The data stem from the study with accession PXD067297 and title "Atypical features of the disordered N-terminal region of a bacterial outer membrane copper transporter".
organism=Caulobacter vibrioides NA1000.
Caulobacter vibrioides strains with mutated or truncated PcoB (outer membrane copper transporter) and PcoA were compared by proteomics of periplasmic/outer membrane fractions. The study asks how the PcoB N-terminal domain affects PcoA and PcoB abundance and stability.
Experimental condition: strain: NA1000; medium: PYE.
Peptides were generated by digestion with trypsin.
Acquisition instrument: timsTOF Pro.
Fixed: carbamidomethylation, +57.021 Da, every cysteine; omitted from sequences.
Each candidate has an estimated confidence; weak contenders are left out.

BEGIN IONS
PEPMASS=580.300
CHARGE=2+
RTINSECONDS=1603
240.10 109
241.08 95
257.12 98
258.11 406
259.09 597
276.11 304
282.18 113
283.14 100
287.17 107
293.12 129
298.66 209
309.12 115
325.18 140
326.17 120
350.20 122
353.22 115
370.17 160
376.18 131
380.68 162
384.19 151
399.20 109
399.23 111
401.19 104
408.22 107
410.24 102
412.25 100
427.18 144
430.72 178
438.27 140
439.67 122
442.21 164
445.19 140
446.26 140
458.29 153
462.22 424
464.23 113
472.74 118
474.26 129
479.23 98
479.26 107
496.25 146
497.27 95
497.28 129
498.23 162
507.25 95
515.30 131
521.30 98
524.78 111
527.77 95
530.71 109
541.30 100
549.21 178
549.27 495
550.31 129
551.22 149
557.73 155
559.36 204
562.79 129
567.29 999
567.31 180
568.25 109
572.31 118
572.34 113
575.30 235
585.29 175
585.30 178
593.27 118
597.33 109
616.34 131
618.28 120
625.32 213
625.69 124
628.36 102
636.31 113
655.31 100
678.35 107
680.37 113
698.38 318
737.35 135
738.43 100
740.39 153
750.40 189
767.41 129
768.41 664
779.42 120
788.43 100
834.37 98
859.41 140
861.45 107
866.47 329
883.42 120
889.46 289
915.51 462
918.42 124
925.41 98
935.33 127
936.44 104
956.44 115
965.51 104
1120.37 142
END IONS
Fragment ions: 276.11 [y2 +QE], 462.22 [y4 +SV], 575.30 [y5 +I], 889.46 [y9], 399.20 [b5], 585.29 [b7 +SV], 698.38 [b8 +I], 258.11 [y2-H2O], 259.09 [y2-NH3], 445.19 [y4-NH3], 567.29 [b7-H2O], 680.37 [b8-H2O], 866.47 [b10-H2O], 257.12 [int(AQG)]
Proposed peptides:
- AAQGASVISVQE (85%)
Molecular formula: C48H82N14O19; From protein: Probable branched-chain-amino-acid aminotransferase (CCNA_01818, A0A0H3CAD9); Location: 129-140; Specificity: one end was not made by the enzyme; Order taken from the database: A1-Q3, G4-A5, S6-V7, S9-V10, Q11-E12